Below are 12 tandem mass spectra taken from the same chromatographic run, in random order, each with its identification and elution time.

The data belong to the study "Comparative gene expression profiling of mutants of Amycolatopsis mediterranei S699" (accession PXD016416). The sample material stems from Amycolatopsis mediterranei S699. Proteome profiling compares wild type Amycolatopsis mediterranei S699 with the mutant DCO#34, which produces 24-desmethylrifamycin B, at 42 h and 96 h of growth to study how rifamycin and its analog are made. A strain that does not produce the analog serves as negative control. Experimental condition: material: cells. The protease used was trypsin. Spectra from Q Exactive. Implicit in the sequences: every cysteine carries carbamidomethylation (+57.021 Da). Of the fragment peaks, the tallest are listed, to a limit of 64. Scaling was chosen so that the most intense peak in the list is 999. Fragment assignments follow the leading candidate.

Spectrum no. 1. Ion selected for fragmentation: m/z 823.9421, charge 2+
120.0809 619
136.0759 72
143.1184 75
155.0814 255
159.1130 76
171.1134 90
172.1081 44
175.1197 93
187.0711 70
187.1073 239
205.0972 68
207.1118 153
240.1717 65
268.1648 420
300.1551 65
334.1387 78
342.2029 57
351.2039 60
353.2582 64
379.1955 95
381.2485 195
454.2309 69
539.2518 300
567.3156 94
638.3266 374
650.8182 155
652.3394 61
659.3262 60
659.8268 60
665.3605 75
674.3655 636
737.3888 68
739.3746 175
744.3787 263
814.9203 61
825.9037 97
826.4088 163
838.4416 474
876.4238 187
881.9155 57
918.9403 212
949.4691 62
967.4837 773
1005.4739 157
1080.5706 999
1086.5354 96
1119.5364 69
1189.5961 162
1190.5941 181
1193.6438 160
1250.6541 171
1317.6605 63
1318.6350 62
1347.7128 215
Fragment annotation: y10 = 1080.5706, y9 = 967.4837, y13++ = 674.3655, y8 = 838.4416, internal PGI = 268.1648, y6 = 638.3266, y5 = 539.2518, internal PG = 155.0814, y13 = 1347.7128, internal PGII = 381.2485, y12 = 1250.6541, y11 = 1193.6438, b4-H2O = 379.1955, b6 = 567.3156, y1 = 175.1197, b2 = 171.1134, y13-H2O++ = 665.3605, a2 = 143.1184, Y immonium = 136.0759, internal GE = 187.0711, b5 = 454.2309, y7 = 737.3888, b3 = 300.1551, y9-H2O = 949.4691, prec-H2O++ = 814.9203
Putative peptide: LGEPGIIETVVGSGYR (99%)
tR = 50.1 min

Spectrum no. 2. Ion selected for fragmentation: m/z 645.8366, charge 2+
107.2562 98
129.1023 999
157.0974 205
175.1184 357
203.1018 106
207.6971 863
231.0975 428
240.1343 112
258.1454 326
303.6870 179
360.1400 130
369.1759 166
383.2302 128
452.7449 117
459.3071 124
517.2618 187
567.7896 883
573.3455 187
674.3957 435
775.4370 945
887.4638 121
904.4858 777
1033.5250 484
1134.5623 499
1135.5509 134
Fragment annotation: a2 = 129.1023, y7 = 775.4370, y10++ = 567.7896, y8 = 904.4858, y10 = 1134.5623, y9 = 1033.5250, y6 = 674.3957, internal TE = 231.0975, y1 = 175.1184, b3 = 258.1454, b2 = 157.0974, y9++ = 517.2618, y5 = 573.3455, b4-H2O = 369.1759, internal TEE = 360.1400, y4 = 459.3071, y8-NH3 = 887.4638, y8++ = 452.7449, b3-H2O = 240.1343, internal TT = 203.1018
Putative peptide: GVTEETTNGVKR (99%)
tR = 23.1 min

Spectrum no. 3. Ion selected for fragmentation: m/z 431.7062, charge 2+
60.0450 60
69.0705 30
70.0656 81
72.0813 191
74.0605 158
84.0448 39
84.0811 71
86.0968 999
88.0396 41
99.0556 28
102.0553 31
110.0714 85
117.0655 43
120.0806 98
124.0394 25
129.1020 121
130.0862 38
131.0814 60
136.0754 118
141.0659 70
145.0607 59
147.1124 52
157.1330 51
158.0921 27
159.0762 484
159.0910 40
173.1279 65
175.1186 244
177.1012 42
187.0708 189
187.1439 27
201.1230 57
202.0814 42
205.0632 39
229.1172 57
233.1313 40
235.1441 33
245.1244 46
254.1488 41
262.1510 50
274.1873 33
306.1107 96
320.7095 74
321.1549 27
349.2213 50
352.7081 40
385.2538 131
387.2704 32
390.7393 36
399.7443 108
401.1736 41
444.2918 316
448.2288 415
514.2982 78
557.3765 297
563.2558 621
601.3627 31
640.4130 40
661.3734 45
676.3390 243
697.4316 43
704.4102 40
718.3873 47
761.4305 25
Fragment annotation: L/I immonium = 86.0968, y4 = 563.2558, a2 = 159.0762, y3 = 448.2288, y1 = 175.1186, y5 = 676.3390, b2 = 187.0708, S immonium = 60.0450, internal ID = 229.1172, internal ID-CO = 201.1230, y2 = 262.1510, y2-NH3 = 245.1244, a1 = 88.0396, W immonium = 159.0910, y1-NH3 = 158.0921
Putative peptide: DAIDWSR (99%)
Probable co-eluting peptide: TGM[+15.9949]LGLVR, 2+, precursor 431.74. Ions: y2 = 274.1873, b3 = 306.1107, y3 = 387.2704, y4 = 444.2918, y5 = 557.3765, y6 = 704.4102, y7 = 761.4305
tR = 40.2 min

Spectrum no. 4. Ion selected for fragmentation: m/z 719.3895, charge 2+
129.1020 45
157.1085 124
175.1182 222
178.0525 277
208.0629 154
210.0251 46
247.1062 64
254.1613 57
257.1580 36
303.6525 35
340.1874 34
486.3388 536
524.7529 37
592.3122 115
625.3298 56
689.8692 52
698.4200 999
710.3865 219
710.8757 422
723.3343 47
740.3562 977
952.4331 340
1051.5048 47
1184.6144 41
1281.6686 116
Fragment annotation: y6 = 698.4200, b6 = 740.3562, y4 = 486.3388, prec-NH3++ = 710.8757, b8 = 952.4331, y1 = 175.1182, prec-H2O++ = 710.3865, y1-H2O = 157.1085, y11 = 1281.6686, b2 = 254.1613, b5 = 625.3298, b6-NH3 = 723.3343, b9 = 1051.5048, y10 = 1184.6144, y2-NH3 = 257.1580, internal PEL = 340.1874
Putative peptide: RPELEDPDVLVR (99%)
tR = 38.2 min

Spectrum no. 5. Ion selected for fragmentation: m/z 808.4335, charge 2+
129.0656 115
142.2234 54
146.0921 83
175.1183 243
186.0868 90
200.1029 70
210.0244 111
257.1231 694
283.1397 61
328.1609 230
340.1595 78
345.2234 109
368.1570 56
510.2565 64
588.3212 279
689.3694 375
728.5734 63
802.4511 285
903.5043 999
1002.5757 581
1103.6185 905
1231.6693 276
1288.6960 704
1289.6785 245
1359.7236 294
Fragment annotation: y8 = 903.5043, y10 = 1103.6185, y12 = 1288.6960, b3 = 257.1231, y9 = 1002.5757, y6 = 689.3694, y13 = 1359.7236, y7 = 802.4511, y5 = 588.3212, y11 = 1231.6693, y1 = 175.1183, b4 = 328.1609, b2 = 129.0656, y3 = 345.2234, internal GQ = 186.0868, internal QA = 200.1029, b5-NH3 = 368.1570
Putative peptide: AGQAGQTVTLTGWVAR (99%)
tR = 51.7 min

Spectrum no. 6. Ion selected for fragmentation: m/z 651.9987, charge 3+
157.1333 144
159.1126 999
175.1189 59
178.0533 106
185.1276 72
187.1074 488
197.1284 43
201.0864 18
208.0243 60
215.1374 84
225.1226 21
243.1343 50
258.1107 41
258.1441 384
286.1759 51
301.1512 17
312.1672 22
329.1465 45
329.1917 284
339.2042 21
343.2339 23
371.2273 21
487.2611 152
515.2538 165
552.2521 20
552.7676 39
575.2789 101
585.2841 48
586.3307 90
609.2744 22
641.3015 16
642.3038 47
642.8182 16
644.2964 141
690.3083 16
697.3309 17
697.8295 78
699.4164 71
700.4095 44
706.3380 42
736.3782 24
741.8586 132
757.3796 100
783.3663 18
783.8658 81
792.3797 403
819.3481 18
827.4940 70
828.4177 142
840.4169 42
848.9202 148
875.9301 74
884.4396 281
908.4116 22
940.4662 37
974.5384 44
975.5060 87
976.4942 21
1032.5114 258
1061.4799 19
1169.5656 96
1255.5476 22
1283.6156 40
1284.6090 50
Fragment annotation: a2 = 159.1126, b2 = 187.1074, y15++ = 792.3797, b3 = 258.1441, y3 = 329.1917, y17++ = 884.4396, y10 = 1032.5114, y5 = 515.2538, y16++ = 848.9202, internal AI-CO = 157.1333, y8 = 828.4177, y6 = 644.2964, y14++ = 741.8586, y7 = 757.3796, y11 = 1169.5656, internal IT = 215.1374, y15-NH3++ = 783.8658, y13-NH3++ = 697.8295, y17-NH3++ = 875.9301, internal AI = 185.1276, y1 = 175.1189, internal AIT = 286.1759, y12 isotope = 1284.6090, internal LE = 243.1343, y11++ = 585.2841, y12++ = 642.3038, internal IT-H2O = 197.1284, y16-NH3++ = 840.4169, y13++ = 706.3380, y12 = 1283.6156, a4 = 343.2339, y3-NH3 = 312.1672, internal LE-H2O = 225.1226, b4 = 371.2273, y15-H2O++ = 783.3663, internal TAQ = 301.1512, y13-H2O++ = 697.3309
Putative peptide: SVAITAQNHGFALEGEPGR (99%)
tR = 38.4 min

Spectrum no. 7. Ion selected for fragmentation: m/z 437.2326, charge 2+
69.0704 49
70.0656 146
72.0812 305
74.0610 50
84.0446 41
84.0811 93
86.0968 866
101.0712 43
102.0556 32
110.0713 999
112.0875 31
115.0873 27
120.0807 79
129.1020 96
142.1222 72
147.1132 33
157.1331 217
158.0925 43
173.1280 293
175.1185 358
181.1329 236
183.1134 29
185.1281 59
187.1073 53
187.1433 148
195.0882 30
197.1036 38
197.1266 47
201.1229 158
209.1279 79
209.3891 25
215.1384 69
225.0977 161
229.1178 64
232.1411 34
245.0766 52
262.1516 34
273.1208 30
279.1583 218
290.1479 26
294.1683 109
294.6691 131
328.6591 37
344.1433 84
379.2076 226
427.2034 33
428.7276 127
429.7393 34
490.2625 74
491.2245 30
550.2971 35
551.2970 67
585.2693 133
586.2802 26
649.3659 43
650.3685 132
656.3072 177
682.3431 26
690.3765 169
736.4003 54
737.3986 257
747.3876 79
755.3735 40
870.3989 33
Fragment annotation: H immonium = 110.0713, L/I immonium = 86.0968, y1 = 175.1185, V immonium = 72.0812, b2 = 225.0977, internal ID-CO = 201.1229, F immonium = 120.0807, internal ID = 229.1178, y6 = 736.4003, internal SV = 187.1073, y1-NH3 = 158.0925, y5 = 649.3659, a2 = 197.1036, y4 = 550.2971, R-NH3 immonium = 112.0875, y2-NH3 = 273.1208, y2 = 290.1479
Putative peptide: HSVFIDR (99%)
Probable co-eluting peptide: ITVEDVAGTHDR, 3+, precursor 438.22. Ions: b2 = 215.1384, y3 = 427.2034, y5 = 585.2693, y6 = 656.3072, y7 = 755.3735, y8 = 870.3989
tR = 37.8 min

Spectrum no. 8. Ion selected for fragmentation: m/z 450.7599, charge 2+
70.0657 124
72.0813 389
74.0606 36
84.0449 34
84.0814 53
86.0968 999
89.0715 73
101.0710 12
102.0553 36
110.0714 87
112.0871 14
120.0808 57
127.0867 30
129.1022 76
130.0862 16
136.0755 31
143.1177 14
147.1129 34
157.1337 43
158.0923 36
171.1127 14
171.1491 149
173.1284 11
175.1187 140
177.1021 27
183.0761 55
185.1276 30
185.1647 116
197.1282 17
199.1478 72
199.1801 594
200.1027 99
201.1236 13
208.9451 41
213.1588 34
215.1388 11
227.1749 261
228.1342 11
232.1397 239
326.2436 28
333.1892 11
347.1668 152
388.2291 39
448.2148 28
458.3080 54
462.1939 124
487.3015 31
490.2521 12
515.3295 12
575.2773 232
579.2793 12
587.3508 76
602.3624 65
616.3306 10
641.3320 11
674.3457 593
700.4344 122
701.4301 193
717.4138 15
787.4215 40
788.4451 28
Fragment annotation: L/I immonium = 86.0968, a2 = 199.1801, y6 = 674.3457, V immonium = 72.0813, b2 = 227.1749, y2 = 232.1397, y5 = 575.2773, y3 = 347.1668, y1 = 175.1187, y4 = 462.1939, internal IV-CO = 185.1647, y1-NH3 = 158.0923, internal IV = 213.1588, b3 = 326.2436, R-NH3 immonium = 112.0871
Putative peptide: LIVIDDGR (99%)
tR = 35.3 min

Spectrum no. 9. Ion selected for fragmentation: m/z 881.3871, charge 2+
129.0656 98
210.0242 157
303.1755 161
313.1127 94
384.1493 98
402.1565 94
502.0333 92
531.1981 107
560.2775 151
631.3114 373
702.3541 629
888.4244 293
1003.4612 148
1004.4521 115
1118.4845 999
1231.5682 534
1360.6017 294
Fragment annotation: y10 = 1118.4845, y7 = 702.3541, y11 = 1231.5682, y6 = 631.3114, y12 = 1360.6017, y8 = 888.4244, y3 = 303.1755, y5 = 560.2775, y9 = 1003.4612, b6 = 531.1981, b5-H2O = 384.1493, b2 = 129.0656, b4-H2O = 313.1127, b5 = 402.1565
Putative peptide: GASDAEIDDWAAEQGAR (99%)
tR = 45.2 min

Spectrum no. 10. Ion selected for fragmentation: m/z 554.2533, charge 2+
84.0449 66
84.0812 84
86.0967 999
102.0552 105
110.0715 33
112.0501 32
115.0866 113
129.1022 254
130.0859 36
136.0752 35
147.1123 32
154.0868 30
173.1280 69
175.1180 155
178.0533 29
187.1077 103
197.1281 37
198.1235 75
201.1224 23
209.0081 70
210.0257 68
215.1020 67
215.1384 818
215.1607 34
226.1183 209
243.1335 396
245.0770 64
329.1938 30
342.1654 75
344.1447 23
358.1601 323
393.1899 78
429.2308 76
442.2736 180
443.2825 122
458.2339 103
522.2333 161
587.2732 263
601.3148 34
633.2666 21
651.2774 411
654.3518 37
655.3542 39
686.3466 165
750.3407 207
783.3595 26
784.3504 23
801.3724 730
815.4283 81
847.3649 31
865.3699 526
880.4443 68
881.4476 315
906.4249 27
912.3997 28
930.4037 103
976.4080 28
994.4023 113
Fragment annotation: L/I immonium = 86.0967, a2 = 215.1384, y7-CH4SO = 801.3724, y7 = 865.3699, y5 = 651.2774, b2 = 243.1335, b3 = 358.1601, y5-CH4SO = 587.2732, y6 = 750.3407, y6-CH4SO = 686.3466, y4 = 522.2333, y1 = 175.1180, y8 = 994.4023, E immonium = 102.0552, internal DV-CO = 187.1077, y4-CH4SO = 458.2339, y3 = 393.1899, internal DV = 215.1020, E-H2O immonium = 84.0449, internal ED = 245.0770, y7-H2O = 847.3649, y3-CH4SO = 329.1938, y8-H2O = 976.4080, internal EDV = 344.1447, y5-H2O = 633.2666
Putative peptide: LEDVEEAM[+15.9949]R (99%)
tR = 31.4 min

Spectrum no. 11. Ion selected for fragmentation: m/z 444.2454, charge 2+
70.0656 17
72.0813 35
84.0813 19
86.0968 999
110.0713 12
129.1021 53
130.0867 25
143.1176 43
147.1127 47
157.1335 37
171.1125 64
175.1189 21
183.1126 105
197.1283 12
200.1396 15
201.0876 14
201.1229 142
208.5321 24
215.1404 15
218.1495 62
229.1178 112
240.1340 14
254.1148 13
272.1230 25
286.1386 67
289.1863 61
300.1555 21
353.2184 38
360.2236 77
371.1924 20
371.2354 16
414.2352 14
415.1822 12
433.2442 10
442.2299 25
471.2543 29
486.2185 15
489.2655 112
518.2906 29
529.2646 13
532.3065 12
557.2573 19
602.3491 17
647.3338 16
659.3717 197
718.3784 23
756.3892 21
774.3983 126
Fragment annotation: L/I immonium = 86.0968, y7 = 659.3717, a2 = 201.1229, y8 = 774.3983, y5 = 489.2655, b2 = 229.1178, y4 = 360.2236, b3 = 286.1386, internal GI = 171.1125, y2 = 218.1495, y3 = 289.1863, y1-H2O = 129.1021, y1 = 147.1127, internal GI-CO = 143.1176, y5-H2O = 471.2543, internal EAA = 272.1230, y1-NH3 = 130.0867, y8-H2O = 756.3892, internal GIE = 300.1555, internal GIEA = 371.1924, K-NH3 immonium = 84.0813, y6 = 602.3491, y2-H2O = 200.1396, internal EA = 201.0876, internal EAA-H2O = 254.1148, internal DGIE = 415.1822
Putative peptide: LDGIEAAAK (99%)
tR = 28.7 min

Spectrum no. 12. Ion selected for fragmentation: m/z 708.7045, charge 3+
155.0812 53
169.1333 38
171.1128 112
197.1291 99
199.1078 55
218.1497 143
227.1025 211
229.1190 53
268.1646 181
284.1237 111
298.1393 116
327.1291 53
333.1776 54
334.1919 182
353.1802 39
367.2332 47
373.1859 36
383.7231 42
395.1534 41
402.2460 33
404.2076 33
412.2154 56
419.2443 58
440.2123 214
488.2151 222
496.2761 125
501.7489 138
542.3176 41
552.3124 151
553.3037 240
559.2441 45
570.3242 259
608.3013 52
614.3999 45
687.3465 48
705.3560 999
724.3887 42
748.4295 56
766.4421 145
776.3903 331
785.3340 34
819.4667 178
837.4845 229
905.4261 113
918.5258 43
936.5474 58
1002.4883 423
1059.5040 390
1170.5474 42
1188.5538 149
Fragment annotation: y7 = 705.3560, y10 = 1002.4883, y11 = 1059.5040, y8 = 776.3903, b6 = 570.3242, b6-NH3 = 553.3037, b9 = 837.4845, internal PGFAD = 488.2151, b5-NH3 = 440.2123, internal PE = 227.1025, internal PVA = 268.1646, b9-H2O = 819.4667, b6-H2O = 552.3124, y12 = 1188.5538, b8 = 766.4421, y2 = 218.1497, y10++ = 501.7489, internal PVAVE = 496.2761, internal PEA = 298.1393, y9 = 905.4261, internal GL = 171.1128, internal EGP = 284.1237, internal PV = 197.1291, b10 = 936.5474, b8-H2O = 748.4295, internal PE-CO = 199.1078, y3 = 333.1776, internal GP = 155.0812, b4-NH3 = 327.1291, internal VE = 229.1190, y6 = 608.3013, y7-H2O = 687.3465, internal PVAV = 367.2332, b10-H2O = 918.5258, y12-H2O = 1170.5474, y7++ = 353.1802, internal PV-CO = 169.1333, internal APGF = 373.1859, y4 = 404.2076
Putative peptide: QGTGLLPVAVEGPEAPGFADAK (99%)
tR = 49.7 min